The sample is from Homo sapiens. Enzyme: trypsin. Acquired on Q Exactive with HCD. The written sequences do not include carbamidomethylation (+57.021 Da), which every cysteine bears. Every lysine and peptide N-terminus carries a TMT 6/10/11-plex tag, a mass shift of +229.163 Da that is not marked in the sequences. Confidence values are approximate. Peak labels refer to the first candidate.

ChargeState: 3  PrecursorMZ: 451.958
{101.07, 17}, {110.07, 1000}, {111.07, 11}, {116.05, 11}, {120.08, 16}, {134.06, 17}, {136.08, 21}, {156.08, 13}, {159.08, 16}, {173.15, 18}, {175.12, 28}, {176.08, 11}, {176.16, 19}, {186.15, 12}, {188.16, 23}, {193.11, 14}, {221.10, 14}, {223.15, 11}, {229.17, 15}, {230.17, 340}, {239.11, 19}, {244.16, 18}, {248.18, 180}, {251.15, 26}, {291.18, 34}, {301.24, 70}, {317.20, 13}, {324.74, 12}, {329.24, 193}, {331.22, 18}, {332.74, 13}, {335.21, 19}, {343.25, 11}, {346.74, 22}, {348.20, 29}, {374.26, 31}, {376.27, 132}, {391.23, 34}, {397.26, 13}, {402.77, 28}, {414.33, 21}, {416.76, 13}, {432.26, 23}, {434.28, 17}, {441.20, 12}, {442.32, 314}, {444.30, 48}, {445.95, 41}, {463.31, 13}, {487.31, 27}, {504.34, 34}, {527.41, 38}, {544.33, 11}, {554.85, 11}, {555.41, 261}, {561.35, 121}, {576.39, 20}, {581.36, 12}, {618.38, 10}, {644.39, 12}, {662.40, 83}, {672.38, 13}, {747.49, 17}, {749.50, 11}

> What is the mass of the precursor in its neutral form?
That works out to 1352.852 Da: (m/z − 1.00728) × 3.

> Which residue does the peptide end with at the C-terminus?
It is lysine (K).

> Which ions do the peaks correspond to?
376.27 → y1
504.34 → y2
561.35 → y3
662.40 → y4
329.24 → b1
442.32 → b2
555.41 → b3
346.74 → b4++
397.26 → b5++
487.31 → y2-NH3
244.16 → y2-NH3++
544.33 → y3-NH3
644.39 → y4-H2O
391.23 → y5-H2O++
416.76 → b6-H2O++
301.24 → a1
414.33 → a2
527.41 → a3
445.95 → precursor-H2O+++
159.08 → int TG
221.10 → int HT-H2O
223.15 → int LH-CO
239.11 → int HT
251.15 → int LH
101.07 → immonium Q
110.07 → immonium H
230.17 → intact tag

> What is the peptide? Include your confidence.
VLLHTGQK (high)

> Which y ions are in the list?
y1, y2, y3 and y4.

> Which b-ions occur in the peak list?
b1, b2, b3, b4 and b5.

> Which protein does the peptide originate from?
Aldo-keto reductase family 1 member A1 (AKR1A1, P14550), residues 6 to 13.